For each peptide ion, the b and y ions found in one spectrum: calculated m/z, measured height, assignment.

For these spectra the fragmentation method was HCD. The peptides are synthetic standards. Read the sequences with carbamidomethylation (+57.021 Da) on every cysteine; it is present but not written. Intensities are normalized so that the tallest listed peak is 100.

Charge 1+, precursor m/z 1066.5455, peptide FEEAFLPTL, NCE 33
233.150 : 13 [y2]
277.118 : 63 [b2]
330.202 : 100 [y3]
406.161 : 58 [b3]
443.286 : 27 [y4]
477.198 : 80 [b4]
624.266 : 24 [b5]
737.350 : 6 [b6]

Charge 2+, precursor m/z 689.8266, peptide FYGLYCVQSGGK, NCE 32
147.113 : 8 [y1]
204.134 : 4 [y2]
261.156 : 11 [y3]
311.139 : 39 [b2]
348.188 : 28 [y4]
368.160 : 70 [b3]
449.708 : 6 [y8^2]
476.246 : 20 [y5]
481.245 : 5 [b4]
506.250 : 2 [y9^2]
575.315 : 23 [y6]
616.292 : 4 [y11^2]
735.345 : 49 [y7]
898.409 : 81 [y8]
1011.493 : 14 [y9]
1068.514 : 100 [y10]
1231.578 : 6 [y11]

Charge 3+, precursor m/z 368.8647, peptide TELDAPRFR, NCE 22
231.098 : 12 [b2]
288.174 : 1 [y4^2]
323.693 : 24 [y5^2]
381.206 : 12 [y6^2]
437.748 : 100 [y7^2]
502.270 : 35 [y8^2]

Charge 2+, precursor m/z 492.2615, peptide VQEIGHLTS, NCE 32
106.050 : 10 [y1]
207.098 : 20 [y2]
228.134 : 100 [b2]
314.177 : 4 [y6^2]
332.674 : 11 [b6^2]
357.177 : 27 [b3]
389.216 : 6 [b7^2]
442.727 : 4 [y8^2]
457.241 : 20 [y4]
514.262 : 45 [y5]
627.346 : 31 [y6]
664.341 : 17 [b6]
756.389 : 68 [y7]
777.425 : 7 [b7]
884.447 : 14 [y8]

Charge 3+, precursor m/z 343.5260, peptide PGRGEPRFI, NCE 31
132.102 : 4 [y1]
155.081 : 1 [b2]
184.606 : 1 [b4^2]
249.127 : 9 [b5^2]
266.666 : 2 [y4^2]
279.170 : 3 [y2]
368.204 : 1 [b4]
375.704 : 9 [b7^2]
435.271 : 2 [y3]
437.748 : 2 [y7^2]
449.238 : 3 [b8^2]
466.259 : 100 [y8^2]
497.247 : 5 [b5]
532.324 : 27 [y4]
718.388 : 5 [y6]

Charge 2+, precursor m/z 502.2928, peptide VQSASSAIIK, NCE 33
147.113 : 16 [y1]
228.134 : 34 [b2]
260.197 : 20 [y2]
315.166 : 4 [b3]
345.213 : 2 [y7^2]
373.281 : 11 [y3]
444.318 : 6 [y4]
452.759 : 1 [y9^2]
531.350 : 11 [y5]
618.382 : 22 [y6]
689.419 : 19 [y7]
776.451 : 100 [y8]
904.510 : 6 [y9]

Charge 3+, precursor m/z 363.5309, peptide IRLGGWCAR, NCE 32
175.119 : 32 [y1]
203.597 : 4 [y3^2]
246.156 : 42 [y2]
270.192 : 13 [b2]
342.203 : 1 [b6^2]
383.277 : 2 [b3]
406.187 : 100 [y3]
440.298 : 8 [b4]
488.251 : 12 [y8^2]
497.319 : 51 [b5]
592.266 : 6 [y4]
649.287 : 3 [y5]
683.399 : 5 [b6]
706.309 : 5 [y6]

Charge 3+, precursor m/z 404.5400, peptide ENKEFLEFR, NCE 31
175.119 : 27 [y1]
226.119 : 6 [y3^2]
282.661 : 1 [y4^2]
322.187 : 81 [y2]
372.188 : 3 [b3]
451.230 : 100 [y3]
484.764 : 1 [y7^2]
501.230 : 9 [b4]
519.251 : 1 [b8^2]
564.314 : 28 [y4]
648.299 : 4 [b5]
711.382 : 8 [y5]
840.425 : 5 [y6]

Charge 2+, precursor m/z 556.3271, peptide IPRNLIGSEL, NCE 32
132.102 : 40 [y1]
211.144 : 2 [b2]
261.145 : 11 [y2]
297.690 : 8 [b5^2]
348.177 : 5 [y3]
367.245 : 4 [b3]
382.742 : 2 [b7^2]
405.198 : 5 [y4]
426.259 : 2 [b8^2]
481.288 : 19 [b4]
490.780 : 7 [b9^2]
499.785 : 7 [y9^2]
518.282 : 4 [y5]
594.372 : 71 [b5]
707.456 : 100 [b6]
764.478 : 54 [b7]
851.510 : 56 [b8]
901.510 : 8 [y8]
980.552 : 68 [b9]
998.563 : 52 [y9]

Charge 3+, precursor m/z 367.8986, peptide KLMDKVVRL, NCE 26
132.102 : 4 [y1]
243.674 : 13 [y4^2]
288.203 : 10 [y2]
307.721 : 17 [y5^2]
365.235 : 7 [y6^2]
387.271 : 100 [y3]
430.755 : 42 [y7^2]
486.340 : 57 [y4]
487.297 : 57 [y8^2]
488.254 : 13 [b4]
614.435 : 8 [y5]
616.349 : 13 [b5]
729.462 : 26 [y6]
860.502 : 7 [y7]

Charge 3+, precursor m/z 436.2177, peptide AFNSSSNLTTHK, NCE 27
147.113 : 19 [y1]
219.113 : 71 [b2]
243.637 : 3 [y4^2]
284.172 : 41 [y2]
300.179 : 5 [y5^2]
333.156 : 8 [b3]
357.201 : 7 [y6^2]
385.219 : 39 [y3]
400.717 : 20 [y7^2]
420.188 : 4 [b4]
444.233 : 37 [y8^2]
486.267 : 100 [y4]
487.749 : 82 [y9^2]
507.220 : 2 [b5]
544.770 : 99 [y10^2]
599.351 : 41 [y5]
618.304 : 20 [y11^2]
708.295 : 3 [b7]
713.394 : 42 [y6]
800.426 : 76 [y7]
887.458 : 85 [y8]
974.490 : 29 [y9]
1023.474 : 1 [b10]
1088.533 : 3 [y10]